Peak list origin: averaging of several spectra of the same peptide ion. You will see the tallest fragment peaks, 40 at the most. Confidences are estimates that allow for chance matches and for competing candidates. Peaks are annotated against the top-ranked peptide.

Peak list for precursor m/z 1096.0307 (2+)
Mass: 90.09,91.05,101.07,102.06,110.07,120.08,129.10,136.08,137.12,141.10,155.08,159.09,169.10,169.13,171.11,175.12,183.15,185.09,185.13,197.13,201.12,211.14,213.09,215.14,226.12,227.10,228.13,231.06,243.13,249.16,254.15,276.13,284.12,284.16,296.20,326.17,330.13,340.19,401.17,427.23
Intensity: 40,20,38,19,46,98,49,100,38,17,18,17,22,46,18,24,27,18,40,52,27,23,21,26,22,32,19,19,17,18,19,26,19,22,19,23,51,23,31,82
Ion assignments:
m/z 185.13: y1
m/z 427.23: y4
m/z 231.06: b2
m/z 330.13: b3
m/z 401.17: b4
m/z 101.07: imm(Q)
m/z 102.06: imm(E)
m/z 120.08: imm(F)
m/z 136.08: imm(Y)
Candidate: DDVAFQIINDELYLDGNAR[Label:13C(6)15N(4)]
Confidence in the match: strong
Could also be: none in contention
PTMs: a heavy SILAC label on R19
Cleavages seen: 5 of 18
Stretches of unproven order: F5-D15, G16-A18

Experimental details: The sample analysed here came from Escherichia coli. Fragmentation was done with HCD.